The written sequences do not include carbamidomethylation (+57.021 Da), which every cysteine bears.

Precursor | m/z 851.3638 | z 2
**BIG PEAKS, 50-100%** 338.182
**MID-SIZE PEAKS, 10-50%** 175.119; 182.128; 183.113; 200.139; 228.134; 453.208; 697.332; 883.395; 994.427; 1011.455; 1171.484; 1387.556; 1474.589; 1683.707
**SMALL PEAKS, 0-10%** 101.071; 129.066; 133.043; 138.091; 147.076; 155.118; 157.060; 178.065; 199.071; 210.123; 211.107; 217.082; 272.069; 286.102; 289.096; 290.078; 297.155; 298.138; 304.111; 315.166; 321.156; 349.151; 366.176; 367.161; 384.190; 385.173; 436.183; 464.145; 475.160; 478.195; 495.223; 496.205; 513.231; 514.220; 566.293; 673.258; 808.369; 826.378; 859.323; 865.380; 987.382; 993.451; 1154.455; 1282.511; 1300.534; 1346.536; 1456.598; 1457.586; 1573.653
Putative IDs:
* QVSSECQGEMLDYR (99%)
Molecular formula: C68H108N20O27S2
Explained intensity: 82%
Bond coverage: 13 of 13
Peaks accounted for:
m/z 101.07: a(1)
m/z 133.04: C(cam) immonium
m/z 175.12: y(1)
m/z 199.07: internal SE-H2O
m/z 200.14: a(2)
m/z 210.12: b(2)-H2O
m/z 211.11: b(2)-NH3
m/z 217.08: internal SE
m/z 228.13: b(2)
m/z 272.07: internal EC-H2O
m/z 286.10: internal SSE-H2O
m/z 289.10: internal CQ
m/z 290.08: internal EC
m/z 297.16: b(3)-H2O
m/z 298.14: b(3)-NH3
m/z 304.11: internal SSE
m/z 315.17: b(3)
m/z 321.16: y(2)-NH3
m/z 338.18: y(2)
m/z 384.19: b(4)-H2O
m/z 385.17: b(4)-NH3
m/z 436.18: y(3)-NH3
m/z 453.21: y(3)
m/z 464.15: internal SSEC
m/z 475.16: internal ECQG
m/z 513.23: b(5)-H2O
m/z 566.29: y(4)
m/z 673.26: b(6)-H2O
m/z 697.33: y(5)
m/z 808.37: y(6)-H2O
m/z 826.38: y(6)
m/z 859.32: b(8)-NH3
m/z 865.38: y(7)-H2O
m/z 883.40: y(7)
m/z 987.38: b(9)-H2O
m/z 993.45: y(8)-H2O
m/z 994.43: y(8)-NH3
m/z 1011.46: y(8)
m/z 1154.46: y(9)-NH3
m/z 1171.48: y(9)
m/z 1282.51: y(10)-H2O
m/z 1300.53: y(10)
m/z 1346.54: b(12)-H2O
m/z 1387.56: y(11)
m/z 1474.59: y(12)
m/z 1573.65: y(13)

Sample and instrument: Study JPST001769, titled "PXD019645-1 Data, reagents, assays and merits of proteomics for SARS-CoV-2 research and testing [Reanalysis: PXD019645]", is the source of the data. The proteins had been digested by trypsin. Instrument of acquisition: Orbitrap Fusion Lumos.